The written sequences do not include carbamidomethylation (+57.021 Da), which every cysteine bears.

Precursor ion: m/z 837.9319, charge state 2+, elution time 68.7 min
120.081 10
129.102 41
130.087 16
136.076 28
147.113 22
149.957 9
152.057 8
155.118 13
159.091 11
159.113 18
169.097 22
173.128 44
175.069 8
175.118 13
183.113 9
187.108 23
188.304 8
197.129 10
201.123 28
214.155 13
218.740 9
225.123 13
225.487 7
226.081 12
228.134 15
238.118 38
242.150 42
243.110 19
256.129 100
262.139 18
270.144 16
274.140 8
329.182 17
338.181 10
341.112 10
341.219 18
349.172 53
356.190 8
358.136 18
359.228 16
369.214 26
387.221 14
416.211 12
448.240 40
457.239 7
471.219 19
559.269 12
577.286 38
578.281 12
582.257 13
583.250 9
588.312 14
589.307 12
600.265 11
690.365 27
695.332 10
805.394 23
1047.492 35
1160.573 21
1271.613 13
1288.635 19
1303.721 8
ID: VSSIQINQDIEVSDK [99%]
Mods: none; Mass error: +1.2 ppm; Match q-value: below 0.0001; Organism: Proteus mirabilis; Order not shown by the fragments: V1-S2, N7-Q8
Matched peaks: 147.113 y1, 262.139 y2, 349.172 y3, 448.240 y4, 577.286 y5, 690.365 y6, 805.394 y7, 1047.492 y9, 1160.573 y10, 1288.635 y11, 187.108 b2, 274.140 b3, 387.221 b4, 129.102 y1-18, 130.087 y1-17, 559.269 y5-18, 1271.613 y11-17, 169.097 b2-18, 256.129 b3-18, 369.214 b4-18, 159.113 a2, 359.228 a4, 173.128 int(SI-28), 175.069 int(SS), 183.113 int(SI-18), 201.123 int(SI), 214.155 int(IQ-28), 228.134 int(IN), 242.150 int(IQ), 243.110 int(NQ), 329.182 int(SIQ), 356.190 int(QIN), 358.136 int(NQD), 416.211 int(SSIQ), 471.219 int(INQD)

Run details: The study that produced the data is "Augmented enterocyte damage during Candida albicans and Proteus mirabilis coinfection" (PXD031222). Organisms in this study: Candida albicans and Proteus mirabilis HI4320. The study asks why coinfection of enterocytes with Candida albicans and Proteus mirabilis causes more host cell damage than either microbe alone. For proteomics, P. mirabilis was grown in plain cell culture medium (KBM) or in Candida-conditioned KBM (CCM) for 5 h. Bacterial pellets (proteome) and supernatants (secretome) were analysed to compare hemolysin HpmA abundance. Conditions of this sample: strain: HI4320; medium: KBM cell culture medium; treatment: none (unconditioned medium); time: 5 h. Digestion enzyme: trypsin. MS/MS acquired on Q Exactive HF.